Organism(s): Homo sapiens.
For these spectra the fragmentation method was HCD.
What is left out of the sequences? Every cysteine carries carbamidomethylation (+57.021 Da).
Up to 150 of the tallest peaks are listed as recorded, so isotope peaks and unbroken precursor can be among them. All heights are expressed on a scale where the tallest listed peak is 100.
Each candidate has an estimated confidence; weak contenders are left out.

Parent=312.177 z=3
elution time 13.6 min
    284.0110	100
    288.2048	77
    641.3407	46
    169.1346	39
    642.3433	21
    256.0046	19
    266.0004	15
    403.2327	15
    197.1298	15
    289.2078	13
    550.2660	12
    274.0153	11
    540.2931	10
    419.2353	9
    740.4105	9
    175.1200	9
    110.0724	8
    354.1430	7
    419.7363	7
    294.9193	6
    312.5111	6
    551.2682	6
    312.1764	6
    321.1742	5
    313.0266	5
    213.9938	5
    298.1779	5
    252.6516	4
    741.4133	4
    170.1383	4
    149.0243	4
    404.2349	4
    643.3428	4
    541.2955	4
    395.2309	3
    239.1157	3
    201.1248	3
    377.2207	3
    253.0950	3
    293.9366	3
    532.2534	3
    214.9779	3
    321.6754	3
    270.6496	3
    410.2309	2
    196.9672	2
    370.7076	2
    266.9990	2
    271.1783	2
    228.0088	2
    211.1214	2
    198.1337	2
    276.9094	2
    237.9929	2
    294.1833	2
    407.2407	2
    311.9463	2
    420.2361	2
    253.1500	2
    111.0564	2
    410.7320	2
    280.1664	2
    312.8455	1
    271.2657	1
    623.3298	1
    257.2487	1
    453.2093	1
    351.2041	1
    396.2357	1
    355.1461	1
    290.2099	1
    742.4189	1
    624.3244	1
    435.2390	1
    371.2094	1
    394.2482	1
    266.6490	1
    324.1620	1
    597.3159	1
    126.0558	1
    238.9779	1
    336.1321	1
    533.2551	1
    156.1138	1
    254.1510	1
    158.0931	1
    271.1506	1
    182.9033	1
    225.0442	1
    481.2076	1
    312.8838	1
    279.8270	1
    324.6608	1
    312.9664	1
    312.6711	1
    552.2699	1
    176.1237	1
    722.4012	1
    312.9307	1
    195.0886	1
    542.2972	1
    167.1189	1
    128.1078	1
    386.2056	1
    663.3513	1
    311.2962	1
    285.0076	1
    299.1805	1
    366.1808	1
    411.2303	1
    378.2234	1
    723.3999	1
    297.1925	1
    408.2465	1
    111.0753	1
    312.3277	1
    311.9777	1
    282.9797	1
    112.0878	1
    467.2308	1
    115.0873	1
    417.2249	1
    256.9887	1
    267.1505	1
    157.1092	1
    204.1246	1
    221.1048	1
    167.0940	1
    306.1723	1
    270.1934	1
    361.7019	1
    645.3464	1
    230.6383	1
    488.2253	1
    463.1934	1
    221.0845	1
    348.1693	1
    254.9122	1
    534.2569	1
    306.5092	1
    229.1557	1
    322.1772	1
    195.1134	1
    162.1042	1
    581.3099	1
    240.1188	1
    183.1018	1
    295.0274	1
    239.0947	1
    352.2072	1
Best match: PPVTHDLR - almost certain
Elemental formula: C41H67N13O12
Calculated monoisotopic mass: 933.5032 Da
Bonds covered: 7 of 7
Protein: DnaJ homolog subfamily B member 1 (DNAJB1, P25685)
Location: 162-169
Neutral mass: 933.509 Da
Stretches of unproven order: none
Interpreted peaks: y1 (175.1200); y2 (288.2048); y3 (403.2327); y4 (540.2931); y4^2+ (270.6496); y5 (641.3407); y5^2+ (321.1742); y6 (740.4105); y6^2+ (370.7076); y7^2+ (419.2353); y7^3+ (279.8270); b2 (195.1134); b3 (294.1833); b4 (395.2309); b5^2+ (266.6490); b6^2+ (324.1620); y1-H2O (157.1092); y1-NH3 (158.0931); y2-H2O (270.1934); y2-NH3 (271.1783); y3-NH3 (386.2056); y5-H2O (623.3298); y6-H2O (722.4012); y6-H2O^2+ (361.7019); y7-H2O^2+ (410.2309); b4-H2O (377.2207); a2 (167.1189); p-H2O^3+ (306.1723); p^3+ (312.1764); int. PV-CO (169.1346); int. PV (197.1298); int. VT (201.1248); int. TH-CO (211.1214); int. TH-H2O (221.1048); int. TH (239.1157); int. HD (253.0950); int. PVT-H2O (280.1664); int. PVT (298.1779); int. THD-H2O (336.1321); int. THD (354.1430); int. HDL (366.1808); int. PVTH (435.2390); int. VTHD (453.2093); int. THDL (467.2308); int. PVTHD (550.2660); int. PVTHDL (663.3513); H immonium (110.0724); R-NH3 immonium (112.0878); H immonium isotope (111.0753); int. PV-CO isotope (170.1383); y1 isotope (176.1237); int. PV isotope (198.1337); int. TH isotope (240.1188); b5^2+ isotope (267.1505); y4^2+ isotope (271.1506); y2 isotope (289.2078); y2 2nd isotope (290.2099); int. PVT isotope (299.1805); p-H2O^3+ isotope (306.5092); p^3+ isotope (312.5111); p^3+ 2nd isotope (312.8455); y5^2+ isotope (321.6754); y5^2+ 2nd isotope (322.1772); b6^2+ isotope (324.6608); int. THD isotope (355.1461); y6^2+ isotope (371.2094); b4-H2O isotope (378.2234); b4 isotope (396.2357); y3 isotope (404.2349); y7-H2O^2+ isotope (410.7320); y7-H2O^2+ 2nd isotope (411.2303); y7^2+ isotope (419.7363); y7^2+ 2nd isotope (420.2361); y4 isotope (541.2955); y4 2nd isotope (542.2972); int. PVTHD isotope (551.2682); int. PVTHD 2nd isotope (552.2699); y5 isotope (642.3433); y5 2nd isotope (643.3428); y6-H2O isotope (723.3999); y6 isotope (741.4133); y6 2nd isotope (742.4189)